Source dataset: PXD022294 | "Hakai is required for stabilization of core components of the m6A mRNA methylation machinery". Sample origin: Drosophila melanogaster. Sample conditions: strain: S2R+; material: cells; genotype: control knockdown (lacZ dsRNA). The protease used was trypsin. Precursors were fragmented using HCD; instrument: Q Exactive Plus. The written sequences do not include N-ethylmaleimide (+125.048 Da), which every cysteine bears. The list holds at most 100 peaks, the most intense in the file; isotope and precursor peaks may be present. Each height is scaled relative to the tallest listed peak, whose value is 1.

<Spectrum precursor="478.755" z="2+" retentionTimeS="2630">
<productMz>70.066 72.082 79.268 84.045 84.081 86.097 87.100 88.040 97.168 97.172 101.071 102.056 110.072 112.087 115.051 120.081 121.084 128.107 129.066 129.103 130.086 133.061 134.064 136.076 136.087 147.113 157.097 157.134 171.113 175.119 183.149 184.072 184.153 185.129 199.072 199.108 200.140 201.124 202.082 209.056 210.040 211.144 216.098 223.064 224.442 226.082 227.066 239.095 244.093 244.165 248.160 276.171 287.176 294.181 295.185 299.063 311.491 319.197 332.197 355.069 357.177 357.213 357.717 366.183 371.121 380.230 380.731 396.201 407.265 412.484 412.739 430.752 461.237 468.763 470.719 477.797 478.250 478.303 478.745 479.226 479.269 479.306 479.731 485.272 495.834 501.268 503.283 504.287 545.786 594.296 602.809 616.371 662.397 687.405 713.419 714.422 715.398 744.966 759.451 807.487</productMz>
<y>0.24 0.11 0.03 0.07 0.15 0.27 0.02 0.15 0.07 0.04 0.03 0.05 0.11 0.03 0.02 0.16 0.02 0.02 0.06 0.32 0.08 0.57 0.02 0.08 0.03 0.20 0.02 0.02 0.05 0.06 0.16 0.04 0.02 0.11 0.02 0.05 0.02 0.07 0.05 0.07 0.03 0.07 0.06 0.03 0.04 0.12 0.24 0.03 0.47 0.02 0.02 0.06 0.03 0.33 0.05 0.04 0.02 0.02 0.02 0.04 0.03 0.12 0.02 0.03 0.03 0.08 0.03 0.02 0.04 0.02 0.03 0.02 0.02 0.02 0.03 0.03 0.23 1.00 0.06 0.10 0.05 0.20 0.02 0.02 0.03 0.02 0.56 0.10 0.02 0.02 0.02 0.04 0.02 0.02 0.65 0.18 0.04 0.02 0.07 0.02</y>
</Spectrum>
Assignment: DQPIPSATK (secure, 99%)
Modifications: none | Elemental formula: C41H69N11O15 | Intensity explained: 47% | Bond coverage: 6 of 8 | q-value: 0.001 | Precursor neutral mass: 955.495 Da | Residues the ladder does not order: D1-Q2, P5-S6
Peak assignments: 70.066 is immonium P, 84.045 is immonium Q-17, 84.081 is immonium K-17, 86.097 is immonium L/I, 87.100 is immonium L/I isotope, 88.040 is a1, 101.071 is immonium Q, 129.103 is y1-18, 130.086 is y1-17, 147.113 is y1, 183.149 is int(PI-28), 184.153 is int(PI-28) isotope, 211.144 is int(PI), 216.098 is a2, 226.082 is b2-18, 227.066 is b2-17, 244.093 is b2, 248.160 is y2, 319.197 is y3, 357.177 is int(PSAT), 357.213 is y7^2, 357.717 is y7^2 isotope, 485.272 is y5-18, 503.283 is y5, 504.287 is y5 isotope, 616.371 is y6, 713.419 is y7, 714.422 is y7 isotope